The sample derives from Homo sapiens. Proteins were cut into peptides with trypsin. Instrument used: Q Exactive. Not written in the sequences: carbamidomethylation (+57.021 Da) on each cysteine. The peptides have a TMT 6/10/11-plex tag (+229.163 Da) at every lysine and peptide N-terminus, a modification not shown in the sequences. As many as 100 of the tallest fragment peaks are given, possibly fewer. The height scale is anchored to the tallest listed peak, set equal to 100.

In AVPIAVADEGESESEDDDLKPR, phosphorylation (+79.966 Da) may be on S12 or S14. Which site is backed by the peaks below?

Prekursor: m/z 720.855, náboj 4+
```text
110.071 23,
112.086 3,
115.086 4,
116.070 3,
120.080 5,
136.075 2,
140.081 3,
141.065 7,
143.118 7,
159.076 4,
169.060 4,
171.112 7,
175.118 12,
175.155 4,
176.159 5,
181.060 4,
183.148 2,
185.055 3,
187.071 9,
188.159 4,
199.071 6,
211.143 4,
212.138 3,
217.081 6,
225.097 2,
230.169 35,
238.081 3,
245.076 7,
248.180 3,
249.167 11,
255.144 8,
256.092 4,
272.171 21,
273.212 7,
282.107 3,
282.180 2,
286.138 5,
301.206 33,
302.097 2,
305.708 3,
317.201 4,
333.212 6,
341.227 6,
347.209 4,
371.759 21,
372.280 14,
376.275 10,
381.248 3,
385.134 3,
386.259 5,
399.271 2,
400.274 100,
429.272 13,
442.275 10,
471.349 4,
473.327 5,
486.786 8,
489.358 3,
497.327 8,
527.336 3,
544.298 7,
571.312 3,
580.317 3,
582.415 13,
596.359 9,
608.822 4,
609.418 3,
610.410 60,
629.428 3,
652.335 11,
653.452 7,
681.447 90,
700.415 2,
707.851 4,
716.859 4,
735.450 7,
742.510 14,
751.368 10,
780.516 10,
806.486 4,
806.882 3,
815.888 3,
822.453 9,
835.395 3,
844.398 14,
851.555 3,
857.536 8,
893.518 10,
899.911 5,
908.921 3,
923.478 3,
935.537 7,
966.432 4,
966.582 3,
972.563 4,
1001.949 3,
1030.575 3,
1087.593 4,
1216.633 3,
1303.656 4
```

S12 is the site: AVPIAVADEGES[Phospho]ESEDDDLKPR. ion(s): y9++ at 652.335, y10++ at 716.859 and y9 at 1303.656 | fits: S12 | does not fit: S14.

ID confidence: 0.95
Marked peaks: 400.274 b2, 681.447 b5, 610.410 b4, 230.169 intact tag, 301.206 b1, 371.759 y4++, 272.171 y2, 372.280 a2, 844.398 y13-H3PO4++, 742.510 y4, 429.272 y5++, 582.415 a4, 175.118 y1, 652.335 y9++, 780.516 b6, 751.368 y11-H3PO4++, 187.071 int AD, 497.327 b3, 486.786 y6++, 857.536 y5, 255.144 y2-NH3, 273.212 a1, 143.118 int AV-CO, 245.076 int DE, 544.298 y7++, 653.452 a5, 171.112 int AV, 217.081 int ES, 199.071 int ES-H2O, 286.138 int VAD, 972.563 y6, 608.822 y8++, 471.349 int LK, 1087.593 y7, 966.432 y15-H3PO4++, 159.076 int AD-CO, 716.859 y10++, 211.143 int PI, 1303.656 y9, 707.851 y10-H2O++, 112.086 Imm-R-NH3, 908.921 y14-H3PO4++, 629.428 y3, 851.555 b7, 1216.633 y8, 381.248 int VPIA, 815.888 y12-H3PO4++, 966.582 b8, 1001.949 y16-H3PO4++, 282.180 int PIA, 302.097 int DEG, 183.148 int PI-CO